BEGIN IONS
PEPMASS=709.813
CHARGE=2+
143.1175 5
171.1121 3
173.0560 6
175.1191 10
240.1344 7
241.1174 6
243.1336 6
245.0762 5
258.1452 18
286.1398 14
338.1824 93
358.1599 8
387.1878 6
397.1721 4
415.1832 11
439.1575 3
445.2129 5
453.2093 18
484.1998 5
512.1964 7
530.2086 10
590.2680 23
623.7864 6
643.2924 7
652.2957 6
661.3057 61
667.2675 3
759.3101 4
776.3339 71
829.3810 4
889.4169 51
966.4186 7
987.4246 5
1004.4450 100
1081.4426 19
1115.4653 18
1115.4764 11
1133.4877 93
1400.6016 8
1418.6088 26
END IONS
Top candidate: N[Deamidated]GLEDLDAHDYR
Est. probability: 99%
Modifications: deamidation on N1
Molecular formula: C59H87N17O24
Monoisotopic mass: 1417.6110 Da
Cleavages seen: 11 of 11
Protein: Bleomycin hydrolase (LOC113502864, A0A7E5WI75)
Protein's organism: Trichoplusia ni
Residues the ladder does not order: none
Identified fragments: internal-GL-28 (143.1175), internal-GL (171.1121), b2 (173.0560), y1 (175.1191), internal-LE (243.1336), internal-ED (245.0762), a3 (258.1452), b3 (286.1398), y2 (338.1824), internal-LED (358.1599), a4 (387.1878), b4-18 (397.1721), b4 (415.1832), internal-DAHD (439.1575), y7^2 (445.2129), y3 (453.2093), b5-18 (512.1964), b5 (530.2086), y4 (590.2680), y10^2 (623.7864), b6 (643.2924), y11^2 (652.2957), y5 (661.3057), y6-17 (759.3101), y6 (776.3339), y7 (889.4169), b9 (966.4186), y8-17 (987.4246), y8 (1004.4450), b10 (1081.4426), y9-18 (1115.4764), y9 (1133.4877)

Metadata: Organisms in this study: Spodoptera frugiperda and Trichoplusia ni. Experimental condition: strain: High Five; material: cells; extract: tryptic peptides, high pH reversed-phase prefractionated; method: MaxQuant Andromeda peak list, HCD FTMS. The proteins were cleaved with trypsin. Fragment m/z values are singly charged equivalents where a charge could be assigned, and as recorded otherwise.